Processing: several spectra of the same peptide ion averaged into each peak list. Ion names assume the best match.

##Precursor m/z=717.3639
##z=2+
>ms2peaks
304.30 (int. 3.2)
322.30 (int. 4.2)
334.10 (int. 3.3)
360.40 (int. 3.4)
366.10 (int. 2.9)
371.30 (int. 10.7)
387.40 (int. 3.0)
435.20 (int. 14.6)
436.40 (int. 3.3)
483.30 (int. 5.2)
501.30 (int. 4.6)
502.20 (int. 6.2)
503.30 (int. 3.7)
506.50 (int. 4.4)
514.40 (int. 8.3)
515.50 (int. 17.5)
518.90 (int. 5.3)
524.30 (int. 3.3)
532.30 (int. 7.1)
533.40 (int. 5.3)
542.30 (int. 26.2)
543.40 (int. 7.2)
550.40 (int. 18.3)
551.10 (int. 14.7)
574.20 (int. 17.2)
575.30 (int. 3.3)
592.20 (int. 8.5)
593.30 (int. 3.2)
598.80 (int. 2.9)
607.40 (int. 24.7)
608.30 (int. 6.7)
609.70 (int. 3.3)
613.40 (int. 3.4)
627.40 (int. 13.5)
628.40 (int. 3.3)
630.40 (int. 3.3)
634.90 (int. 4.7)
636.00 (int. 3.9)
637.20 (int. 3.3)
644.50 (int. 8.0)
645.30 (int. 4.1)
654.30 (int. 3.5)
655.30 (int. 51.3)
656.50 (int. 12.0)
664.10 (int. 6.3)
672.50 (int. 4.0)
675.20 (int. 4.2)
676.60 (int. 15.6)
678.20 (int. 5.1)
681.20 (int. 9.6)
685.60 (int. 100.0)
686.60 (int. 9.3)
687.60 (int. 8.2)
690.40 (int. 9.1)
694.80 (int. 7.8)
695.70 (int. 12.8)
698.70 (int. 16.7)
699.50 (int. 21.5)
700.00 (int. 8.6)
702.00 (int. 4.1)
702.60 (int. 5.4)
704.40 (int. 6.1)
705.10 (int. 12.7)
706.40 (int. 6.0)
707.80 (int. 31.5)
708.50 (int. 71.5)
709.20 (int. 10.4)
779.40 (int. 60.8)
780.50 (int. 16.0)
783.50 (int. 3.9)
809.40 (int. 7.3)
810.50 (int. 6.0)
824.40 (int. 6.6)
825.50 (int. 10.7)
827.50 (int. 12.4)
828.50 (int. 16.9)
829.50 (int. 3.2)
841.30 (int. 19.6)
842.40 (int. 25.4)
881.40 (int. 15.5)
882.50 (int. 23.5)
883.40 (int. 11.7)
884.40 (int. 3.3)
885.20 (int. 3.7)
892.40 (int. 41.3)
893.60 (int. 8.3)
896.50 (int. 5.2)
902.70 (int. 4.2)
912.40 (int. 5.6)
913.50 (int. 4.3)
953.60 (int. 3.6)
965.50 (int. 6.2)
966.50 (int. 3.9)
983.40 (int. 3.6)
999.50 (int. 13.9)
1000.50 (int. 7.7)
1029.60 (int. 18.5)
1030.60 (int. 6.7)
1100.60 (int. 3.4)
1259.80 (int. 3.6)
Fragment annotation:
y3	435.20
y4	550.40
y5	607.40
y7	779.40
y8	892.40
y9	1029.60
y9^2+	515.50
y10	1100.60
y10^2+	551.10
b3	334.10
b5	542.30
b6	655.30
b8	827.50
b10	999.50
b12	1259.80
y4-H2O	532.30
y6-H2O	690.40
b5-H2O	524.30
b8-H2O	809.40
a5	514.40
y3 13C	436.40
b5 13C	543.40
y5 13C	608.30
y7 13C	780.50
y8 13C	893.60
b10 13C	1000.50
y9 13C	1030.60
Best match: YGIAHLATGDM[Oxidation]LR
Posterior probability: 0.99
Modified residues: oxidation on M11
Elemental formula: C62H100N18O19S
Calculated monoisotopic mass: 1432.7133 Da
Explained intensity: 36%
Bonds covered: 8 of 12
Protein: Adenylate kinase (adk1, P33075)
Location: 27-39
Organism: Schizosaccharomyces pombe

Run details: Organism: Schizosaccharomyces pombe. Ions fragmented via CID. MS2 resolution: low (0.5 m/z tolerance).